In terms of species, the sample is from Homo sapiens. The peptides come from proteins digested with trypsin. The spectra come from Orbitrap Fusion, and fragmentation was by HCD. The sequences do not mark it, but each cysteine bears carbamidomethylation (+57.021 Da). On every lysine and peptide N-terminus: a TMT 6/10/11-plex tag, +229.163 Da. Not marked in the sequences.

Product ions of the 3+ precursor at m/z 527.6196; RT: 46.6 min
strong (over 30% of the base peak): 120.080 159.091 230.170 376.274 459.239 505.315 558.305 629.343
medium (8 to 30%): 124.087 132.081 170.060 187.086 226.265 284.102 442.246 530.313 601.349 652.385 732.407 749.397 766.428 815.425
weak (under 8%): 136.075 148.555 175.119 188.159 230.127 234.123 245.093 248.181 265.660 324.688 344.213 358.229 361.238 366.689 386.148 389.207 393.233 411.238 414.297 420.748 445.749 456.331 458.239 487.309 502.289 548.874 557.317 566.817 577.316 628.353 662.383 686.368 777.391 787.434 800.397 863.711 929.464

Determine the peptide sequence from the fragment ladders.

The neutral mass calculated from the precursor m/z 527.6196 and charge 3+ is 1579.837 Da.

Series: y; read from: C-terminus; start: water plus a proton (19.018):
y1 376.274: +357.256 = K(+229.16)
y2 505.315: +129.041 = E
y3 652.385: +147.070 = F
y4 766.428: +114.043 = N
What is left from the last y ion to MH+: 814.42 = an open gap

b series, N-terminal residue first, counted from a proton (1.007):
b1 344.213: +343.206 = N with the terminal +229.16
b2 459.239: +115.026 = D
b3 558.305: +99.066 = V
b4 629.343: +71.038 = A
b5 815.425: +186.082 = W
b6 929.464: +114.039 = N
Mass difference, last b ion to MH+ minus H2O: 633.37 = an open gap

The assignment is NDVAWNFEK, and calculation gives its mass as 1579.840 Da.

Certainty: secure, 99%
Peak annotations: {"120.080": "immonium F", "159.091": "immonium W", "230.170": "whole tag", "344.213": "b1", "376.274": "y1", "459.239": "b2", "487.309": "y2-H2O", "505.315": "y2", "530.313": "a3", "558.305": "b3", "601.349": "a4", "629.343": "b4", "652.385": "y3", "749.397": "y4-NH3", "766.428": "y4", "815.425": "b5", "929.464": "b6"}